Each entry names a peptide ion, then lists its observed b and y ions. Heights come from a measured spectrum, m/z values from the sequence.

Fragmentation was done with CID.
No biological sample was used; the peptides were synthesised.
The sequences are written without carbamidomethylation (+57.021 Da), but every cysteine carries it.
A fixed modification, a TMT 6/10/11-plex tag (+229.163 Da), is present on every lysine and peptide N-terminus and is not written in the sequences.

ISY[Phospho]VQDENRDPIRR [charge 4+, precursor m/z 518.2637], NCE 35
> 175.12=3 y1
> 271.18=75 y4^2
> 331.22=1 y2
> 352.53=3 y8^3
> 390.87=2 y9^3
> 433.56=1 y10^3
> 585.80=1 y9^2
> 632.65=3 b13^3
> 673.32=2 b3
> 707.83=1 b9^2
> 765.35=100 b10^2
> 772.38=1 b4
> 1015.47=2 b6

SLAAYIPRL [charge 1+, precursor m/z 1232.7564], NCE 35
> 385.26=3 y3
> 430.29=8 b2
> 498.34=1 y4
> 501.32=22 b3
> 572.36=48 b4
> 661.40=3 y5
> 732.44=3 y6
> 735.42=100 b5
> 803.48=3 y7
> 848.51=85 b6
> 916.56=4 y8
> 945.56=1 b7
> 1101.66=22 b8

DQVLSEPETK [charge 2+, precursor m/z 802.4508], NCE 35
> 345.20=17 b1
> 376.28=8 y1
> 473.26=21 b2
> 477.32=22 y2
> 572.32=32 b3
> 606.37=3 y3
> 685.41=39 b4
> 703.42=100 y4
> 772.44=17 b5
> 832.46=11 y5
> 901.48=71 b6
> 919.49=36 y6
> 1032.58=38 y7
> 1127.58=14 b8
> 1131.65=9 y8
> 1228.63=5 b9
> 1259.70=10 y9

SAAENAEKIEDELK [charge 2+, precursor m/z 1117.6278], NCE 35
> 376.28=31 y1
> 388.24=2 b2
> 459.28=10 b3
> 489.36=40 y2
> 588.32=14 b4
> 618.40=71 y3
> 630.35=5 b8^2
> 666.91=9 y7^2
> 686.90=38 b9^2
> 702.36=16 b5
> 731.43=2 y8^2
> 733.43=35 y4
> 751.42=5 b10^2
> 773.40=20 b6
> 808.93=68 b11^2
> 823.97=33 y10^2
> 862.47=29 y5
> 873.45=41 b12^2
> 888.49=26 y11^2
> 902.44=46 b7
> 924.01=9 y12^2
> 959.53=14 y13^2
> 975.56=44 y6
> 1259.70=46 b8
> 1332.81=36 y7
> 1372.78=14 b9
> 1461.86=11 y8
> 1501.83=11 b10
> 1532.89=7 y9
> 1616.85=100 b11
> 1646.94=21 y10
> 1745.90=20 b12
> 1775.98=4 y11
> 1847.02=5 y12
> 1858.98=10 b13

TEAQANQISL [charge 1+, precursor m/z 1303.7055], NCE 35
> 460.26=7 b2
> 531.30=7 b3
> 659.36=21 b4
> 730.39=17 b5
> 844.44=22 b6
> 972.49=78 b7
> 973.49=5 y9
> 1085.58=100 b8
> 1172.61=37 b9

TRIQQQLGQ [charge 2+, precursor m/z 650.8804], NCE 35
> 317.18=4 y3
> 428.76=8 b5^2
> 445.24=8 y4
> 487.32=12 b2
> 492.79=54 b6^2
> 549.34=100 b7^2
> 573.30=8 y5
> 577.85=96 b8^2
> 600.40=12 b3
> 728.46=12 b4
> 856.52=12 b5
> 970.54=4 y8
> 984.58=17 b6
> 1097.66=12 b7
> 1154.68=12 b8